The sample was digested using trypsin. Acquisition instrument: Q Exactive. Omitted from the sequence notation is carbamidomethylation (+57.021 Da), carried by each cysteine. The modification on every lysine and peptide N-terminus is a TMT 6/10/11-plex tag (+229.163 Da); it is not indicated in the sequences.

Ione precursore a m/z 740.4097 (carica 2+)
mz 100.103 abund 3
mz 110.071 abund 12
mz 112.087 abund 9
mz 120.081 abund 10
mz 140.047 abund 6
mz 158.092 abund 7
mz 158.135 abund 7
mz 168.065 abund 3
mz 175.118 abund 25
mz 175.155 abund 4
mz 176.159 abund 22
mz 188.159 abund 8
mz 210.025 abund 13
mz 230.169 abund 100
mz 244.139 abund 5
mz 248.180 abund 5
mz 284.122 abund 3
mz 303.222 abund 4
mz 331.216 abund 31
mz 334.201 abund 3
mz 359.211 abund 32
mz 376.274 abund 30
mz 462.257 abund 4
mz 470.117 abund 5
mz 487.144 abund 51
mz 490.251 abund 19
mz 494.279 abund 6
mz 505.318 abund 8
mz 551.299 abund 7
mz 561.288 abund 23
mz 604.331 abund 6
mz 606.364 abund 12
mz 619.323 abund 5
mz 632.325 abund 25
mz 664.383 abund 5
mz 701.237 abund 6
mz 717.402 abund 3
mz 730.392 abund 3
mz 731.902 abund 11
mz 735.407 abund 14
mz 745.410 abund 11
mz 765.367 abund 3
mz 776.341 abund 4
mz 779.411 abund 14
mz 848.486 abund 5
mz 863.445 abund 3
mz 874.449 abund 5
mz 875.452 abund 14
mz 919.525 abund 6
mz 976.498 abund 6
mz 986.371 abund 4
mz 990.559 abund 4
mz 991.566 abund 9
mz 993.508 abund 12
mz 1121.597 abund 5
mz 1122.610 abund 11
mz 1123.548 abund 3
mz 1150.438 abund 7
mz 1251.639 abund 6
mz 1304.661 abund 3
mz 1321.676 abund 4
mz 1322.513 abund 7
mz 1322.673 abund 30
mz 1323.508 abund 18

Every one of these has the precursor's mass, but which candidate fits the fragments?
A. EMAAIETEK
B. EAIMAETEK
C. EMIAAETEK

(A)

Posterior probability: 99%
Ions assigned:
230.169 → intact tag
359.211 → b1
331.216 → a1
376.274 → y1
632.325 → b4
561.288 → b3
490.251 → b2
735.407 → y4
606.364 → y3
745.410 → b5
505.318 → y2
919.525 → y6
604.331 → a4
874.449 → b6
848.486 → y5
1121.597 → y8
990.559 → y7
462.257 → a2